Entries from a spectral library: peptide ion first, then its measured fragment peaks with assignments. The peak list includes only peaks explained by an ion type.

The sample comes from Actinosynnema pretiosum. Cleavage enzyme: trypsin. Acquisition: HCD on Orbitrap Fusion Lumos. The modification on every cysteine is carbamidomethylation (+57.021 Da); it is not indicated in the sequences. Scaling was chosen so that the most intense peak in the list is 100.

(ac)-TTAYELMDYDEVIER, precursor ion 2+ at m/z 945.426
```text
#1 227.1014 = 100 <b2-18>
#2 316.1513 = 69 <b3>
#3 298.1385 = 55 <b3-18>
#4 923.4474 = 43 <y7>
#5 136.0751 = 42 <imm Y>
#6 645.3595 = 38 <y5>
#7 175.1187 = 35 <y1>
#8 1282.5936 = 26 <y10>
#9 1169.5299 = 24 <y9>
#10 479.2061 = 21 <b4>
#11 406.1971 = 18 <internal-YEL>
#12 102.0543 = 14 <imm E>
```
Estimated confidence: very strong

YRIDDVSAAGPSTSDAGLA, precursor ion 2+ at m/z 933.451
```text
#1 663.3074 = 100 <b5>
#2 1048.5061 = 84 <b10>
#3 892.4556 = 51 <a8>
#4 963.4922 = 50 <a9>
#5 991.4813 = 47 <b9>
#6 920.4422 = 45 <b8>
#7 548.2814 = 39 <b4>
#8 303.1440 = 33 <b2-17>
#9 1020.5135 = 28 <a10>
#10 849.4089 = 18 <b7>
#11 1535.7065 = 16 <b15>
#12 143.1174 = 16 <internal-GL-28>
#13 136.0753 = 16 <imm Y>
#14 171.1123 = 15 <internal-GL>
#15 831.4070 = 14 <b7-18>
#16 320.1706 = 14 <b2>
#17 762.3708 = 13 <b6>
#18 242.1140 = 12 <internal-GPS>
#19 646.2791 = 12 <b5-17>
#20 244.0905 = 11 <internal-DAG>
#21 155.0810 = 11 <internal-GP>
#22 821.4164 = 11 <a7>
#23 416.2269 = 10 <b3-17>
#24 127.0859 = 9 <internal-GP-28>
#25 488.1989 = 9 <internal-PSTSD>
#26 159.0761 = 9 <internal-SA>
#27 185.0915 = 9 <internal-PS>
#28 167.0808 = 9 <internal-PS-18>
```
Estimated confidence: very strong

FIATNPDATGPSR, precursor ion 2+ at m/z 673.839
```text
#1 233.1644 = 100 <a2>
#2 588.3086 = 93 <y6>
#3 800.3884 = 85 <y8>
#4 120.0805 = 56 <imm F>
#5 1086.5166 = 42 <y11>
#6 261.1596 = 32 <b2>
#7 1015.4807 = 31 <y10>
#8 416.2243 = 24 <y4>
#9 914.4308 = 21 <y9>
#10 399.1954 = 20 <y4-17>
#11 175.1185 = 20 <y1>
#12 703.3383 = 18 <y7>
#13 517.2736 = 15 <y5>
#14 342.1754 = 14 <y3-17>
#15 213.0864 = 10 <internal-PD>
#16 284.1250 = 9 <internal-PDA>
#17 332.1963 = 8 <b3>
#18 1068.4980 = 8 <b11-17>
#19 897.4049 = 8 <y9-17>
#20 155.0813 = 8 <internal-GP>
#21 158.0918 = 8 <y1-17>
#22 783.3549 = 7 <y8-17>
#23 400.6963 = 6 <y8^2+>
#24 359.2030 = 6 <y3>
#25 500.2460 = 6 <y5-17>
#26 216.0972 = 6 <internal-TN>
#27 571.2825 = 5 <y6-17>
#28 782.3770 = 5 <y8-18>
#29 173.0909 = 5 <internal-AT>
#30 385.1732 = 5 <internal-PDAT>
#31 570.3011 = 5 <y6-18>
#32 686.3148 = 4 <y7-17>
#33 212.1033 = 4 <internal-NP>
#34 185.0918 = 4 <internal-PS>
#35 415.2372 = 3 <b4-18>
#36 198.0860 = 3 <internal-TN-18>
#37 242.1143 = 3 <internal-GPS>
```
Estimated confidence: very strong